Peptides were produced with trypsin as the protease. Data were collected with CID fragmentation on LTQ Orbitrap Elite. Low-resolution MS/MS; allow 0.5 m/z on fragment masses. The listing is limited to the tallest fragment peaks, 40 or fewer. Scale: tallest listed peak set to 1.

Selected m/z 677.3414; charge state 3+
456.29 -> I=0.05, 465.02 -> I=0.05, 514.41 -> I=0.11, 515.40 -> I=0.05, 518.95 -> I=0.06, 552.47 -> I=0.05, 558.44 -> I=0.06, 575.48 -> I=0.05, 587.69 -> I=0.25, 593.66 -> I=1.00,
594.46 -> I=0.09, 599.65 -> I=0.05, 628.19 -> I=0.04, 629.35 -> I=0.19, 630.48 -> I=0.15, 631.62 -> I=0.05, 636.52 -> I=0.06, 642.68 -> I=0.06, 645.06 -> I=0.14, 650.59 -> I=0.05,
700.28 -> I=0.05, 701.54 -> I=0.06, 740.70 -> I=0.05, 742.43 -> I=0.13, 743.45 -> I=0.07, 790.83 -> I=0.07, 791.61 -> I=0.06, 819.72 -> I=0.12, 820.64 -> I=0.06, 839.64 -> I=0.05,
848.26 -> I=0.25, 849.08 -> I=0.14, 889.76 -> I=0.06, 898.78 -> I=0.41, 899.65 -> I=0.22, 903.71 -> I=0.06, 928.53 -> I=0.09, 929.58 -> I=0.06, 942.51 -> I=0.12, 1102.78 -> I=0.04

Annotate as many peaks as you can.
514.41  y5
629.35  y6 +D
742.43  y7 +I
928.53  y8 +W
740.70  y13 2+
819.72  y15 2+ +GT
848.26  y16 2+ +G
898.78  y17 2+ +T
1102.78  b11
645.06  b12 2+ +W
701.54  b13 2+ +I
593.66  y17-H2O 3+
515.40  y5 isotope
743.45  y7 isotope
929.58  y8 isotope

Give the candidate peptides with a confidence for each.
FSTGGTNRPAIWIDTGIHS
Conf.: 99%